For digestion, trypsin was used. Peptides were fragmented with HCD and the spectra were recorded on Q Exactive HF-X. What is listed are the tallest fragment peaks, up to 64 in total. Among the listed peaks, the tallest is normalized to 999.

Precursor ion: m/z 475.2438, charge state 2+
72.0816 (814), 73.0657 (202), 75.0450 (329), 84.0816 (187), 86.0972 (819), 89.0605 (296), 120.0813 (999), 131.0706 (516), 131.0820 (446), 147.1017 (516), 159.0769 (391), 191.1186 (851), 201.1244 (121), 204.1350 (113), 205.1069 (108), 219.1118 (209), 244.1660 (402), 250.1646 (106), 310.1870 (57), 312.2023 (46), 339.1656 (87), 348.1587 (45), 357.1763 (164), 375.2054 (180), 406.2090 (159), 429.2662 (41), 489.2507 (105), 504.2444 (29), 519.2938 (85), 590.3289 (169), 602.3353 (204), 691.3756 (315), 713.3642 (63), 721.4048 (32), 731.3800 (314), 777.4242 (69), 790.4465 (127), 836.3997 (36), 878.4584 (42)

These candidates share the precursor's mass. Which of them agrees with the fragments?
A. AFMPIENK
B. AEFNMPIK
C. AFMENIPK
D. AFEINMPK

Choice D (AFEINMPK).

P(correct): 99%
What each peak is:
| m/z | ion |
|---|---|
| 84.0816 | imm(K-17) |
| 86.0972 | imm(L/I) |
| 120.0813 | imm(F) |
| 191.1186 | a2 |
| 219.1118 | b2 |
| 244.1660 | y2 |
| 339.1656 | int(EIN-18) |
| 348.1587 | b3 |
| 357.1763 | int(EIN) |
| 375.2054 | y3 |
| 489.2507 | y4 |
| 504.2444 | int(FEIN) |
| 602.3353 | y5 |
| 713.3642 | y6-18 |
| 731.3800 | y6 |
| 878.4584 | y7 |